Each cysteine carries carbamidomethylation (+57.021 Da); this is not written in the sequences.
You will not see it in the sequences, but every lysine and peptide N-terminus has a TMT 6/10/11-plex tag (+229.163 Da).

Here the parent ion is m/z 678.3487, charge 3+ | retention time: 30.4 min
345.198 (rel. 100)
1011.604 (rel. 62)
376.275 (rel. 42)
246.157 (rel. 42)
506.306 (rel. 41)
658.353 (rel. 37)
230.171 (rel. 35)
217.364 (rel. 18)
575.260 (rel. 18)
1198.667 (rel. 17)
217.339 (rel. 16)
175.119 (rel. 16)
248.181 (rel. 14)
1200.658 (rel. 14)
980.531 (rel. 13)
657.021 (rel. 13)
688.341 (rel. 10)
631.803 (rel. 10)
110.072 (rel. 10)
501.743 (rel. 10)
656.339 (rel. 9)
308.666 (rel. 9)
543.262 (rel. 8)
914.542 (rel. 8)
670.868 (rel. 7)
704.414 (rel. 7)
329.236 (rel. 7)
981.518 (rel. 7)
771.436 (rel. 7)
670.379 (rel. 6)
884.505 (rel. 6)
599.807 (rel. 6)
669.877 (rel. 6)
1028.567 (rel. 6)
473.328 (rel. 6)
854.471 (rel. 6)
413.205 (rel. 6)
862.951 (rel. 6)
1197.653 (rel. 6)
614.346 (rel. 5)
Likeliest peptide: RDDNSGQM[Oxidation]LLPLSDAR (highly likely)
PTMs: oxidation on M8
Formula: C80[13C]4H142N25[15N]O30S
Monoisotopic mass: 2032.0210 Da
Error: +1.6 ppm
Matched intensity: 30%
Bonds covered: 7 of 15
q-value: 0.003
From protein: Plectin (Plec, P30427)
Position in protein: 4006-4021
Species: Rattus norvegicus
Observed mass: 2032.024 Da
Peaks accounted for: y(1) +R at 175.119; y(2) +A at 246.157; y(6) at 658.353; y(7) +L at 771.436; b(3)^2 +RDD at 308.666; b(7)^2 at 501.743; b(8)^2 +M[Oxidation] at 575.260; b(9)^2 +L at 631.803; b(10)^2 +L at 688.341; y(11)-H2O^2 at 599.807; int PLSD at 413.205; whole tag at 230.171

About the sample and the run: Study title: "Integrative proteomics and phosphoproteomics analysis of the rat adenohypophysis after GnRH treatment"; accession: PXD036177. Sample origin: Rattus norvegicus. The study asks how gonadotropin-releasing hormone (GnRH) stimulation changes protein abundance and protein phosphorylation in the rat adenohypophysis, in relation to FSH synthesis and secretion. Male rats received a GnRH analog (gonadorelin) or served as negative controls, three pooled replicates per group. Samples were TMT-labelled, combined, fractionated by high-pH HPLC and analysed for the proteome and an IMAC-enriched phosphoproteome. The digestion used trypsin. Acquisition details: instrument Q Exactive HF, fragmentation HCD.